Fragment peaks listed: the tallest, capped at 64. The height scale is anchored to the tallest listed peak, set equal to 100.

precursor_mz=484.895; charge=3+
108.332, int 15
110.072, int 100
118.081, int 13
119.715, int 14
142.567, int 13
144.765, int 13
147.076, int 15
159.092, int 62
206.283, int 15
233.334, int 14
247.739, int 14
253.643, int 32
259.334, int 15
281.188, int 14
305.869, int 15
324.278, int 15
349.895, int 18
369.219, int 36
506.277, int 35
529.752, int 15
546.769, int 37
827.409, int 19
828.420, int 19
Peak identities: 110.072 (immonium H) | 159.092 (immonium W) | 546.769 (y9++) | 369.219 (y3) | 506.277 (y4) | 253.643 (y4++) | 828.420 (y7 isotope) | 827.409 (y7) | 147.076 (a2)
Best match: SSWHQSSFHSTR[+6.0201]
Est. probability: 85%
Alternative assignments: something else, 15%
Modifications: a heavy SILAC label on R12; Calculated monoisotopic mass: 1451.6638 Da; From protein: Plakophilin-2 (PKP2, Q99959); Protein's organism: Homo sapiens; Measured neutral mass: 1451.663 Da; Order not shown by the fragments: S1-W3, H4-Q5, S6-F8, S10-R12

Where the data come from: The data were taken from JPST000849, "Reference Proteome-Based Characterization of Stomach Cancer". Sample organism: Homo sapiens. Experimental condition: strain: SNU-1; material: cells; health: stomach cancer; fraction: fraction 7. Peptides were produced with trypsin as the protease. Note that the data were acquired on Q Exactive with HCD fragmentation.